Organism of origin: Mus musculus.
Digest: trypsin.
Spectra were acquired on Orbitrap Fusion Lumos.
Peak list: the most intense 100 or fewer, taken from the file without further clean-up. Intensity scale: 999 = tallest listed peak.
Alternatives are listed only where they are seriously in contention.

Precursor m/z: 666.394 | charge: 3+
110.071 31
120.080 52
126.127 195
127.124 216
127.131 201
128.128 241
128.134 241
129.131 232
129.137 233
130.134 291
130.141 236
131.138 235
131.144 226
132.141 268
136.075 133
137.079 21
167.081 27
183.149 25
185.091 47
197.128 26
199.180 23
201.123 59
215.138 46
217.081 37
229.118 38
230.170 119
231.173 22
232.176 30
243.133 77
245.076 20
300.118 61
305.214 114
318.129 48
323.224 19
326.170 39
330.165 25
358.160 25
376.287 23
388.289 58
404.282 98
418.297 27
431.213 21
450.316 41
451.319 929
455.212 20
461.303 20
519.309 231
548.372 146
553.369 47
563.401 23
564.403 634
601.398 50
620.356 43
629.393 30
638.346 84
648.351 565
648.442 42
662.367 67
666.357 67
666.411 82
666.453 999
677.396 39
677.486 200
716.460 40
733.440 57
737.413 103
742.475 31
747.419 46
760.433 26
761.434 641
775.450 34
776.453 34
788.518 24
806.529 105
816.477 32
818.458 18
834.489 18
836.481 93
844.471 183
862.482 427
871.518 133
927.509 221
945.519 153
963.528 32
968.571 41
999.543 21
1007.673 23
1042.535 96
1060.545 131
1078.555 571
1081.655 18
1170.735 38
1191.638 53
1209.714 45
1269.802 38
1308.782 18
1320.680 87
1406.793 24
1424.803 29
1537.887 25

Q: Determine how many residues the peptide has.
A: 12 residues in total.

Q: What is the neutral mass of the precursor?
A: 1996.160 Da, the result of (m/z minus 1.00728) times 3.

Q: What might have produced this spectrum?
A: [TMTpro]-VDELTTDLEILK[TMTpro]
Probability correct: 0.99
Lower-ranked matches: none in contention

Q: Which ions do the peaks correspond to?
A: 126.127 is reporter ion | 127.124 is reporter ion | 127.131 is reporter ion | 128.128 is reporter ion | 128.134 is reporter ion | 129.131 is reporter ion | 129.137 is reporter ion | 130.134 is reporter ion | 130.141 is reporter ion | 131.138 is reporter ion | 131.144 is reporter ion | 132.141 is reporter ion | 197.128 is int LT-H2O | 201.123 is int DL-CO | 215.138 is int LT | 217.081 is int TD | 229.118 is int DL | 243.133 is int EL | 245.076 is int DE | 300.118 is int TTD-H2O | 305.214 is cleaved tag | 318.129 is int TTD | 330.165 is int TDL | 358.160 is int DEL | 376.287 is a1 | 404.282 is b1 | 431.213 is int LTTD | 451.319 is y1 | 519.309 is b2 | 564.403 is y2 | 620.356 is a3 | 648.351 is b3 | 677.486 is y3 | 733.440 is a4 | 761.434 is b4 | 788.518 is y4-H2O | 806.529 is y4 | 834.489 is a5 | 844.471 is b5-H2O | 862.482 is b5 | 945.519 is b6-H2O | 963.528 is b6 | 1060.545 is b7-H2O | 1078.555 is b7 | 1191.638 is b8 | 1320.680 is b9

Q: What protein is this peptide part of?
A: Dynactin subunit 1 (Dctn1, O08788), residues 332 to 343.